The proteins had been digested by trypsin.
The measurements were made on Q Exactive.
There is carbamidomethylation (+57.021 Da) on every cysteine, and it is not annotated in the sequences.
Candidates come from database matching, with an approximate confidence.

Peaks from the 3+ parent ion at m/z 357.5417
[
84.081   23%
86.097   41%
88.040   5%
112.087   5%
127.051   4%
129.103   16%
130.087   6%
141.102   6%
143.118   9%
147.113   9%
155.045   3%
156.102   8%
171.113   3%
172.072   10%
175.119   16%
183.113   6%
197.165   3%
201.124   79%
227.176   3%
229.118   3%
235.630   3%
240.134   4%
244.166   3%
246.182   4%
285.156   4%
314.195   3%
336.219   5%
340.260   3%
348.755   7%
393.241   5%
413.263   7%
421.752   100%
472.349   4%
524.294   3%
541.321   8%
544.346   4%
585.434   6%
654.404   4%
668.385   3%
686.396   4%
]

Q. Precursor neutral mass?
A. (m/z − 1.00728) × 3 = 1069.603 Da.

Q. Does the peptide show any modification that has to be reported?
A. No, none.

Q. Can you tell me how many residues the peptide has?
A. 9 residues in total.

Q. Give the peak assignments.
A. y1 +R at 175.119; y5++ at 336.219; y6++ +N at 393.241; y7++ +G at 421.752; b2 +DI at 229.118; y2-NH3 at 314.195; y3-NH3 at 413.263; y4-NH3 at 541.321; y5-NH3 at 654.404; a1 at 88.040; a2 at 201.124; int. IG-CO at 143.118; int. IG at 171.113; int. GN at 172.072; int. IGN at 285.156; L/I immonium at 86.097; R-NH3 immonium at 112.087

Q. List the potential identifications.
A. DIGNLQVRR (0.99)

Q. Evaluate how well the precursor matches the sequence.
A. Expected m/z 357.5404; deviation +3.8 ppm.

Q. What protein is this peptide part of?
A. Pirin family protein (JAO13_29455, A0A8I1AS03, Burkholderia cepacia), residues 15 to 23; it is shared, with other genes numbering 18.

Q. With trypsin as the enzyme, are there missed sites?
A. 1, after R8.